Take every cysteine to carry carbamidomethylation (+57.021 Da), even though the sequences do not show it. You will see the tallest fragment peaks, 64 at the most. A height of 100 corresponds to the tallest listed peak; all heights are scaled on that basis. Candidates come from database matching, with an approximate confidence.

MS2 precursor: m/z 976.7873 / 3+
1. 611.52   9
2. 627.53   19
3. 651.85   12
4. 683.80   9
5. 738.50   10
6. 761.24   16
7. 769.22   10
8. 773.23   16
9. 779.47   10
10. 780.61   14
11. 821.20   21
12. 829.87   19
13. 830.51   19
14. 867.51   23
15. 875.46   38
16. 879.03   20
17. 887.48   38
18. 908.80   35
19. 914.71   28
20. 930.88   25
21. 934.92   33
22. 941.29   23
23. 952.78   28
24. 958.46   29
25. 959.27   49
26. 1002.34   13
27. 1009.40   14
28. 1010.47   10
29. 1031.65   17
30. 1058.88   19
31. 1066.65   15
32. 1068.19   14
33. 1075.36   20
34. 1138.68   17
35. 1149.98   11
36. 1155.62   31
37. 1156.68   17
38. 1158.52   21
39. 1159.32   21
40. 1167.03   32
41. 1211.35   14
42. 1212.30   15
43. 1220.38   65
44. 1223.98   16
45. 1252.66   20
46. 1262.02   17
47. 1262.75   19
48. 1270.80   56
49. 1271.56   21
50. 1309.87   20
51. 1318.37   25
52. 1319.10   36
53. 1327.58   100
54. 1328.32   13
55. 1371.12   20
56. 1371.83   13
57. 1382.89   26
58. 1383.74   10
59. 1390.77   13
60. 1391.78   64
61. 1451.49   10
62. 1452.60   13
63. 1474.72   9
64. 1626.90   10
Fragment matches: 780.61 = y6; 867.51 = y7; 1155.62 = y10; 1270.80 = y11; 1626.90 = y15; 1058.88 = y19++; 627.53 = b5; 651.85 = b11++; 1474.72 = b13; 829.87 = b15++; 887.48 = b16++; 930.88 = b17++; 1031.65 = b19++; 1220.38 = b22++; 1327.58 = b24++; 1391.78 = b25++; 1252.66 = y11-H2O; 821.20 = b15-H2O++; 1382.89 = b25-H2O++; 1075.36 = b20++ or b9
Best hit: RLLEDGEDFNLGDALDSSNSM(+31.99)QTIQK [0.90]
PTMs: dioxidation on M21
Molecular formula: C120H194N34O49S
Precursor mass error: -1.8 ppm
Explained intensity: 42%
Bonds covered: 12 of 25
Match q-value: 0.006
Protein match: Keratin, type I cytoskeletal 18 (KRT18, P05783)
Position in protein: 382-407
Species: Homo sapiens

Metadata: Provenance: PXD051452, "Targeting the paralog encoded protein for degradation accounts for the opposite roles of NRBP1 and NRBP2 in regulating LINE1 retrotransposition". The origin of the sample is Homo sapiens. Sample details: strain: MCF-7; material: cells; extract: immunoprecipitate, in-gel trypsin digest. Digestion of the proteins employed trypsin. The fragment scans are low resolution (about ±0.5 m/z).